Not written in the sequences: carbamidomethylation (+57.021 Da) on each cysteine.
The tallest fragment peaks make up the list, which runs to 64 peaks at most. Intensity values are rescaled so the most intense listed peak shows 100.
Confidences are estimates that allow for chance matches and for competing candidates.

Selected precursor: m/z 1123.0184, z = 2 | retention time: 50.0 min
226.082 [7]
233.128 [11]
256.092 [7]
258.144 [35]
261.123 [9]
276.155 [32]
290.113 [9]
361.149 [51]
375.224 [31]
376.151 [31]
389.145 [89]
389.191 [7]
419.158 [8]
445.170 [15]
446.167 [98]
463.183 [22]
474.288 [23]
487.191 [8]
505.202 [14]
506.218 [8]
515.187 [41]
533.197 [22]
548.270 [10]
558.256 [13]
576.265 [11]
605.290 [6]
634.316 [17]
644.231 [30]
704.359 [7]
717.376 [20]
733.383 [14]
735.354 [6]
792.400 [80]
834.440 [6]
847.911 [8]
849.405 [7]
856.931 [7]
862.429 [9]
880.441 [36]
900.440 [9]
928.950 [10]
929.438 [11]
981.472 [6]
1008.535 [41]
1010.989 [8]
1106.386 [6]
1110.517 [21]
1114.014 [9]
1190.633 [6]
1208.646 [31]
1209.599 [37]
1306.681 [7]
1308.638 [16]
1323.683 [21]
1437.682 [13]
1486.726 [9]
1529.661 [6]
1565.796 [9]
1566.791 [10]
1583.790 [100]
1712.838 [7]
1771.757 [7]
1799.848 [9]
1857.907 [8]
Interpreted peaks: [(226.082, "b3"), (233.128, "PY-CO internal"), (258.144, "y2-H2O"), (261.123, "PY internal"), (276.155, "y2"), (361.149, "a4"), (375.224, "y3"), (376.151, "PYD internal"), (389.145, "b4"), (446.167, "b5"), (463.183, "PYDS internal"), (474.288, "y4"), (505.202, "a6"), (515.187, "b6-H2O"), (533.197, "b6"), (576.265, "PYDSI internal"), (644.231, "b7-H2O"), (704.359, "PYDSIK internal"), (717.376, "y6"), (735.354, "y12-NH3^2"), (792.400, "y13^2"), (847.911, "y14-H2O^2"), (856.931, "y14^2"), (862.429, "y7-H2O"), (880.441, "y7"), (900.440, "y15^2"), (928.950, "y16^2"), (1008.535, "y8"), (1114.014, "precursor-H2O^2"), (1190.633, "y10-H2O"), (1208.646, "y10"), (1323.683, "y11"), (1486.726, "y12"), (1565.796, "y13-H2O"), (1566.791, "y13-H2O M+1"), (1583.790, "y13"), (1712.838, "y14"), (1771.757, "b16")]
Possible sequences: {"AN[Ammonia-loss]GYGSEPYDSIKYNEVVEK": 0.70}

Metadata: The sample originates from Arabidopsis thaliana. Sample conditions: strain: Col-0; material: seedlings; time: 2 weeks old. Protease: trypsin. MS2 spectra: HCD, acquired on Q Exactive.